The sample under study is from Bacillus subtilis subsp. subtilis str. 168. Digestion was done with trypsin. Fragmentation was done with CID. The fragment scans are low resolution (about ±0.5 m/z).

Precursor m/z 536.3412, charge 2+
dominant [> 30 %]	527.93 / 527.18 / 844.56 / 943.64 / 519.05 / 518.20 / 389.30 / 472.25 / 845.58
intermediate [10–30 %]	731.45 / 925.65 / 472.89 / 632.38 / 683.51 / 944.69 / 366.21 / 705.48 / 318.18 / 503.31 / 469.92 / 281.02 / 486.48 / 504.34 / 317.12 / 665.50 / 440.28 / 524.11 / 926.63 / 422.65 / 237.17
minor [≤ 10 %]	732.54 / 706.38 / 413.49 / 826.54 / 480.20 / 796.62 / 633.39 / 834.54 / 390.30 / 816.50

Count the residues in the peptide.
9 amino acid residues.

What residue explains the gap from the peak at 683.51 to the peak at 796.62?
Measured gap 113.11 versus residue mass 113.08: a match to leucine or isoleucine (L/I).

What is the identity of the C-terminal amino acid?
The residue is lysine (K).

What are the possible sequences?
KVLVKDLEK
Probability correct: 0.99

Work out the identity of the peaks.
y3 = 389.30, y4 = 504.34, y5 = 632.38, y6 = 731.45, y6++ = 366.21, y7 = 844.56, y8 = 943.64, y8++ = 472.25, b4 = 440.28, b6 = 683.51, b7 = 796.62, b8 = 925.65, y7-H2O = 826.54, b6-H2O = 665.50, prec-H2O++ = 527.18, y3 M+1 = 390.30, y5 M+1 = 633.39, y6 M+1 = 732.54, y7 M+1 = 845.58, y8 M+1 = 944.69

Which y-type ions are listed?
y3, y4, y5, y6, y7 and y8.

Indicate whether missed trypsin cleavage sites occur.
After K1 and K5; 2 in total.